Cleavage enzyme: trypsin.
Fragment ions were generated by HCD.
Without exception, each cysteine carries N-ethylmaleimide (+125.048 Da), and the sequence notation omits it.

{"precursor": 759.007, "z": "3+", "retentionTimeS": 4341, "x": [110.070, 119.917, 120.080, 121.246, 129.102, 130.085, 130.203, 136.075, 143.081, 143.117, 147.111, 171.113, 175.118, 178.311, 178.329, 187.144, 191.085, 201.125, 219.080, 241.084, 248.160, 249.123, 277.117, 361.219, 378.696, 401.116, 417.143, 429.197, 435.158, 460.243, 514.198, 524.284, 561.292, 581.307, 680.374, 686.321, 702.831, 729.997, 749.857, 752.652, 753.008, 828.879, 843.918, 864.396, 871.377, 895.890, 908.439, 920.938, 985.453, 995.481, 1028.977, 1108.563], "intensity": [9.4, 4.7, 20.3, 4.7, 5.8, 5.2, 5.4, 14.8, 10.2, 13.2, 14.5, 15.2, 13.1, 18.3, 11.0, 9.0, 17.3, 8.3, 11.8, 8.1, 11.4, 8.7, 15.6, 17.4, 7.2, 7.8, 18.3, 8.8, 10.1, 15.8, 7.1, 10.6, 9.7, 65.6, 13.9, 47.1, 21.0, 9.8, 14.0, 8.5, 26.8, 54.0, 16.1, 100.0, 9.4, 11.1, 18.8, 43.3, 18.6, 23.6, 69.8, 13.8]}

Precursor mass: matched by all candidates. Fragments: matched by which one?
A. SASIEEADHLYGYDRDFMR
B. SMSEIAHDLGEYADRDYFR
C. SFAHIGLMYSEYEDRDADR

Which one? B, SMSEIAHDLGEYADRDYFR. Matched b and y ions: 1 for A, 12 for B and 2 for C.

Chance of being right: 0.99
Ions assigned:
mz,ion
864.396,y14++
1028.977,y17++
828.879,y13++
686.321,y17+++
920.938,y15++
753.008,prec-H2O+++
702.831,y11++
120.080,immonium F
985.453,y16++
417.143,b4-H2O
191.085,a2
171.113,internal-LG
136.075,immonium Y
143.117,internal-LG-CO
175.118,y1
219.080,b2
895.890,b16++
435.158,b4
729.997,y18+++
110.070,immonium H
871.377,b8
378.696,y5++